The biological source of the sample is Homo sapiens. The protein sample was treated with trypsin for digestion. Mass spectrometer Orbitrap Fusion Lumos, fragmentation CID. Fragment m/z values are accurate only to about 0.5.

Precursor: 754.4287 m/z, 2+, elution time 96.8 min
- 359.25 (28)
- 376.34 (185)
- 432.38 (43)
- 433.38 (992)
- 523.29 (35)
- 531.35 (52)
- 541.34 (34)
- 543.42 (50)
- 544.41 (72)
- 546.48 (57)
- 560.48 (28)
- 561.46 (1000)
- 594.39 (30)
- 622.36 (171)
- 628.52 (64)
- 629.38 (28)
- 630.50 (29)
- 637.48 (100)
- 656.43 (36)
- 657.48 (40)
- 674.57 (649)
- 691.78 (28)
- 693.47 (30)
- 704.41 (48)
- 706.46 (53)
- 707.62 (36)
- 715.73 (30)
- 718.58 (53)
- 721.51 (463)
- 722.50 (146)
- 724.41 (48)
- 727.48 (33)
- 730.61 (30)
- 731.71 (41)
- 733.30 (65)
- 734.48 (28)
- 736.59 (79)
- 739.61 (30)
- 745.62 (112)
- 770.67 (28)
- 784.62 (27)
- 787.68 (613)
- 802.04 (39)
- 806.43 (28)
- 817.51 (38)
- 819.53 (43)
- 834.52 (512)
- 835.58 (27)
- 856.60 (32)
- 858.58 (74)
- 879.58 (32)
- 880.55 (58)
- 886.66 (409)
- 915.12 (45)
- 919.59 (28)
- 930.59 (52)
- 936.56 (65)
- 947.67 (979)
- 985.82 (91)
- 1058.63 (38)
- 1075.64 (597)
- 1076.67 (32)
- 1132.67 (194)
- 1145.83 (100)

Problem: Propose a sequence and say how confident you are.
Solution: AYQC[Carbamidomethyl]VVLLQGK[TMT6plex], 0.99

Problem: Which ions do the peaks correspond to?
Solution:
376.34 → y1 +K[TMT6plex]
433.38 → y2 +G
561.46 → y3 +Q
674.57 → y4 +L
787.68 → y5 +L
886.66 → y6 +V
985.82 → y7 +V
1145.83 → y8 +C[Carbamidomethyl]
637.48 → y9++ +Q
523.29 → b4
622.36 → b5 +V
721.51 → b6 +V
834.52 → b7 +L
947.67 → b8 +L
1075.64 → b9 +Q
1132.67 → b10 +G
543.42 → y3-H2O
544.41 → y3-NH3
657.48 → y4-NH3
770.67 → y5-NH3
704.41 → b6-NH3
817.51 → b7-NH3
930.59 → b8-NH3
1058.63 → b9-NH3
594.39 → a5
693.47 → a6
919.59 → a8
745.62 → precursor-H2O++
722.50 → b6 isotope
835.58 → b7 isotope
1076.67 → b9 isotope

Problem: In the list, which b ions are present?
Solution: b4, b5, b6, b7, b8, b9 and b10.

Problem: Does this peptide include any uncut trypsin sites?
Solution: Zero.

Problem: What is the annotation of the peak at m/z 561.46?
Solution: It is y3 at m/z 561.46: the last 3 residues (QGK), charge 1+.

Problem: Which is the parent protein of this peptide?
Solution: Arginine--tRNA ligase, cytoplasmic (RARS1, P54136), residues 290 to 300.